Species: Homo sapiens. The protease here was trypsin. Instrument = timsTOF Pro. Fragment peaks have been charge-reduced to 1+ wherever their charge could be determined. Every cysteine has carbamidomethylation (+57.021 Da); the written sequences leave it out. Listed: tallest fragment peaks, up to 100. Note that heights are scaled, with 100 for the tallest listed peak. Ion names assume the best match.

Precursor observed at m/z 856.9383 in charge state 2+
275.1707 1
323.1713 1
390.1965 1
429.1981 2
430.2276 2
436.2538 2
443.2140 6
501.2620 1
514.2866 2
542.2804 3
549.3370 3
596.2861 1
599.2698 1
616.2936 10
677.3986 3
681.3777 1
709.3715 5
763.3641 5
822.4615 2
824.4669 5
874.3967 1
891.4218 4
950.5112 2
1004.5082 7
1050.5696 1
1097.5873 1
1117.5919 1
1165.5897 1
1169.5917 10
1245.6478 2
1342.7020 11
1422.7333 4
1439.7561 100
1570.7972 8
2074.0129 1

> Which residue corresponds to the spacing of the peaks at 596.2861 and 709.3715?
The gap amounts to 113.0854; the matching residue is leucine or isoleucine (L/I) at residue mass 113.0841.

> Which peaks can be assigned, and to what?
[(275.1707, "y2"), (323.1713, "int. PPQ"), (390.1965, "y3"), (436.2538, "int. PPQI"), (549.3370, "int. PPQII"), (596.2861, "b6"), (599.2698, "y5-NH3"), (616.2936, "y5"), (677.3986, "int. PPQIIQ"), (681.3777, "a7"), (709.3715, "b7"), (763.3641, "y6"), (822.4615, "b8"), (874.3967, "y7-NH3"), (891.4218, "y7"), (950.5112, "b9"), (1004.5082, "y8"), (1097.5873, "b10"), (1117.5919, "y9"), (1245.6478, "y10"), (1342.7020, "y11"), (1422.7333, "y12-NH3"), (1439.7561, "y12"), (1570.7972, "y13")]

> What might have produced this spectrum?
AAMPPQIIQFPEDQK
Confidence: 0.99
Also possible: none in contention

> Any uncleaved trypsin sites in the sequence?
No missed sites.

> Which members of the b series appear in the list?
b6, b7, b8, b9 and b10.

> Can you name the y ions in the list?
y2, y3, y5, y6, y7, y8, y9, y10, y11, y12 and y13.

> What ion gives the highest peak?
Assignment for m/z 1439.7561: y12, i.e. the last 12 residues (PPQIIQFPEDQK), charge 1+.